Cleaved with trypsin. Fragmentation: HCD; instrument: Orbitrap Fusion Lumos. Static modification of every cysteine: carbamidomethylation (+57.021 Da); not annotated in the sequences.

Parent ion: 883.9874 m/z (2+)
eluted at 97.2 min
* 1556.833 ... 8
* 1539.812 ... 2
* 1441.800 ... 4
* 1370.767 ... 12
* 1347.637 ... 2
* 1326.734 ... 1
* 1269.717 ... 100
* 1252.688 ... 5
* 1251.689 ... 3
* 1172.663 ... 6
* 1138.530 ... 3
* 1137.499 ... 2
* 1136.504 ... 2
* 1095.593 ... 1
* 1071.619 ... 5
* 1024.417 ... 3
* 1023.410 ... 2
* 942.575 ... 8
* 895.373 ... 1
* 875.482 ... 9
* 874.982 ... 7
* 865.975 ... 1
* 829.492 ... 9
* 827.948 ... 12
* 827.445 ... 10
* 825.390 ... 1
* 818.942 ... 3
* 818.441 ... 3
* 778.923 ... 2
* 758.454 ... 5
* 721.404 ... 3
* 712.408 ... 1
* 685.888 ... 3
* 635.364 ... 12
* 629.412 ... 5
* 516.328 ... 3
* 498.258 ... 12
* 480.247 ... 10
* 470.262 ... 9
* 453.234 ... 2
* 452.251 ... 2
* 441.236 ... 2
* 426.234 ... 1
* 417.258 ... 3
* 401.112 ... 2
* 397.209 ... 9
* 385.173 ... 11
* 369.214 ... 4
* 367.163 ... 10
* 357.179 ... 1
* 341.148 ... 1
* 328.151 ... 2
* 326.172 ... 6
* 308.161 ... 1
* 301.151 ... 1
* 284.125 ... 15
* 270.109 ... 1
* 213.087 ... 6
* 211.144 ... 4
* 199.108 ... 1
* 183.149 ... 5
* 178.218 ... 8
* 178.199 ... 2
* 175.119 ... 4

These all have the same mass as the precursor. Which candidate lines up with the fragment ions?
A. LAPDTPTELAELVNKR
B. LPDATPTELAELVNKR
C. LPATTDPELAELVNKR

The answer is B.

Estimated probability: 99%
Fragment ions: {"175.119": "y1+", "417.258": "y3+", "516.328": "y4+", "629.412": "y5+", "758.454": "y6+", "829.492": "y7+", "942.575": "y8+", "1071.619": "y9+", "1172.663": "y10+", "1269.717": "y11+", "635.364": "y11++", "1370.767": "y12+", "685.888": "y12++", "1441.800": "y13+", "721.404": "y13++", "1556.833": "y14+", "778.923": "y14++", "827.445": "y15++", "211.144": "b2+", "326.172": "b3+", "397.209": "b4+", "498.258": "b5+", "1252.688": "y11-NH3+", "712.408": "y13-H2O++", "1539.812": "y14-NH3+", "818.441": "y15-H2O++", "308.161": "b3-H2O+", "480.247": "b5-H2O+", "183.149": "a2+", "369.214": "a4+", "470.262": "a5+", "874.982": "precursor-H2O++", "875.482": "precursor-NH3++", "199.108": "int TP", "213.087": "int PD", "284.125": "int PDA", "328.151": "int PTE", "385.173": "int PDAT", "441.236": "int PTEL", "818.942": "y15-H2O++ iso1", "827.948": "y15++ iso1"}